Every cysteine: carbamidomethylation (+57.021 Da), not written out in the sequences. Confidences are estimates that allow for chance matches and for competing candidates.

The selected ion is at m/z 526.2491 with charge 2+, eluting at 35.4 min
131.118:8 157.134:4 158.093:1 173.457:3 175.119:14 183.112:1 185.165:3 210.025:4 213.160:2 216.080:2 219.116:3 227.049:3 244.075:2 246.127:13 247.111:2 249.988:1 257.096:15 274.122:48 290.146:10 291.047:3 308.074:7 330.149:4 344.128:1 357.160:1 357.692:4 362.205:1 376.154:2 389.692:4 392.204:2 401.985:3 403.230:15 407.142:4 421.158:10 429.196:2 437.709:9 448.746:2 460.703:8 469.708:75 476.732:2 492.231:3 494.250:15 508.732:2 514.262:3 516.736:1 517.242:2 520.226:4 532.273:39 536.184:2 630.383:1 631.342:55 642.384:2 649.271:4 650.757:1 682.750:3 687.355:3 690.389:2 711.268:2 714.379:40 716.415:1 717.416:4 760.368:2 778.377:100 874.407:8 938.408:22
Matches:
  LCM[Oxidation]VEIDR | 99%
PTMs: oxidation on M3
Formula: C42H74N12O15S2
Calculated monoisotopic mass: 1050.4838 Da
Cleavages seen: 7 of 7
Protein: Periplasmic [Fe] hydrogenase large subunit (C1G86_0658, A0A142V9E4)
Taxon: Dehalococcoides mccartyi
Observed mass: 1050.484 Da
Peak labels:
175.12 → y1
290.15 → y2
403.23 → y3
532.27 → y4
631.34 → y5
778.38 → y6
389.69 → y6²⁺
938.41 → y7
469.71 → y7²⁺
274.12 → b2
421.16 → b3
520.23 → b4
649.27 → b5
158.09 → y1-NH3
514.26 → y4-H2O
714.38 → y6-CH4SO
760.37 → y6-H2O
357.69 → y6-CH4SO²⁺
874.41 → y7-CH4SO
437.71 → y7-CH4SO²⁺
460.70 → y7-H2O²⁺
357.16 → b3-CH4SO
246.13 → a2
492.23 → a4
494.25 → p-CH4SO²⁺
517.24 → p-H2O²⁺
219.12 → internal-M[Oxidation]V-CO
247.11 → internal-M[Oxidation]V
308.07 → internal-CM[Oxidation]
376.15 → internal-M[Oxidation]VE
407.14 → internal-CM[Oxidation]V
536.18 → internal-CM[Oxidation]VE

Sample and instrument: Sample species: Dehalococcoides mccartyi CBDB1. Sample conditions: strain: CBDB1; material: cells; medium: carbonate-buffered synthetic medium with acetate, hydrogen and 1,2,3-trichlorobenzene. For digestion, trypsin was used.